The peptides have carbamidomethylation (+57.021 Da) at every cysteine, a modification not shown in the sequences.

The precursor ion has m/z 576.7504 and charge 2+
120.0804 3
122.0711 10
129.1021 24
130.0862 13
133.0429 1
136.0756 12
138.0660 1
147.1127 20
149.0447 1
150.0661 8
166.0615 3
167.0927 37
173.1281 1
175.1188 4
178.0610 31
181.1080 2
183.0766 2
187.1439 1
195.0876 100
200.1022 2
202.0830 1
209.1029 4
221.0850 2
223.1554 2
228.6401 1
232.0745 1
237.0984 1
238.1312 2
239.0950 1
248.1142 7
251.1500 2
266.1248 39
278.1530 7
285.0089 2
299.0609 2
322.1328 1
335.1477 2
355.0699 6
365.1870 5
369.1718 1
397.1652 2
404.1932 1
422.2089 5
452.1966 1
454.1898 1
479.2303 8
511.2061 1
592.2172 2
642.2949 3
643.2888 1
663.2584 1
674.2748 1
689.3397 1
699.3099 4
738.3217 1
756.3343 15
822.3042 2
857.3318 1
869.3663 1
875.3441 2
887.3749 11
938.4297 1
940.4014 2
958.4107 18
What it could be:
1. GHAMGGYGGSMK - 0.99
Formula: C47H73N15O15S2
Theoretical neutral mass: 1151.4852 Da
Matched intensity: 77%
Cleavages seen: 10 of 11
Order not fixed by the main ion series: G1-H2
Fragment annotation:
120.0804 3 ?
122.0711 10 ?
129.1021 24 y1-H2O
130.0862 13 y1-NH3
133.0429 1 ?
136.0756 12 immonium Y
138.0660 1 ?
147.1127 20 y1
149.0447 1 ?
150.0661 8 ?
166.0615 3 ?
167.0927 37 a2
173.1281 1 ?
175.1188 4 ?
178.0610 31 ?
181.1080 2 int. HA-CO
183.0766 2 ?
187.1439 1 ?
195.0876 100 b2
200.1022 2 ?
202.0830 1 int. GGS
209.1029 4 int. HA
221.0850 2 ?
223.1554 2 ?
228.6401 1 ?
232.0745 1 ?
237.0984 1 ?
238.1312 2 a3
239.0950 1 ?
248.1142 7 b3-H2O
251.1500 2 ?
266.1248 39 b3
278.1530 7 y2
285.0089 2 ?
299.0609 2 ?
322.1328 1 ?
335.1477 2 ?
355.0699 6 ?
365.1870 5 y3
369.1718 1 a4
397.1652 2 b4
404.1932 1 y4-H2O
422.2089 5 y4
452.1966 1 ?
454.1898 1 b5
479.2303 8 y5
511.2061 1 b6
592.2172 2 ?
642.2949 3 y6
643.2888 1 ?
663.2584 1 ?
674.2748 1 b7
689.3397 1 ?
699.3099 4 y7
738.3217 1 y8-H2O
756.3343 15 y8
822.3042 2 ?
857.3318 1 b10-H2O
869.3663 1 y9-H2O
875.3441 2 b10
887.3749 11 y9
938.4297 1 ?
940.4014 2 y10-H2O
958.4107 18 y10

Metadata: Protein digestion was performed with trypsin. Fragmentation was carried out by HCD, with Q Exactive HF as the instrument.